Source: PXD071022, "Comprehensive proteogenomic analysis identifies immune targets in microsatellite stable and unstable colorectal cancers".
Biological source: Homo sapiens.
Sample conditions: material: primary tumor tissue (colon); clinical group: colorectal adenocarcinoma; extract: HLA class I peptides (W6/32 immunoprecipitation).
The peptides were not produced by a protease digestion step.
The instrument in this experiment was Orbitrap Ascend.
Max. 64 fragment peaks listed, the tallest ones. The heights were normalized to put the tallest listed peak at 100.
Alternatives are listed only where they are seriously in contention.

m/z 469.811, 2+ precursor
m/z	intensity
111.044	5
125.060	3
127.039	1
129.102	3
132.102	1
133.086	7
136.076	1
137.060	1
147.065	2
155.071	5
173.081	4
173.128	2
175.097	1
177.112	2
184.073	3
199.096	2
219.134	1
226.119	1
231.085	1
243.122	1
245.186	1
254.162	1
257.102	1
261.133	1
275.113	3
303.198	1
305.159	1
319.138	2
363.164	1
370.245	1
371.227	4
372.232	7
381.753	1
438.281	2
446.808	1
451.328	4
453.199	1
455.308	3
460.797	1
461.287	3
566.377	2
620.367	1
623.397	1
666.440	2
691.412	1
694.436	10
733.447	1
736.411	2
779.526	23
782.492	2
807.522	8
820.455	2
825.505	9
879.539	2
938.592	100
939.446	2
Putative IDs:
#1 RPALKGAIL (strong)
Formula: C43H79N13O10; Monoisotopic mass: 937.6073 Da; Backbone bonds with an ion: 6 of 8; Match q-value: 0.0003; From protein: Glutamate receptor 3 (GRIA3, P42263); Stretches of unproven order: R1-P2, A3-L4
Ion assignments: a8 (779.526); b7 (694.436); b8 (807.522); b4 (438.281); a7 (666.440); b5 (566.377); y1 (132.102); b6-H2O++ (303.198); b2 (254.162); y2 (245.186); b6 (623.397)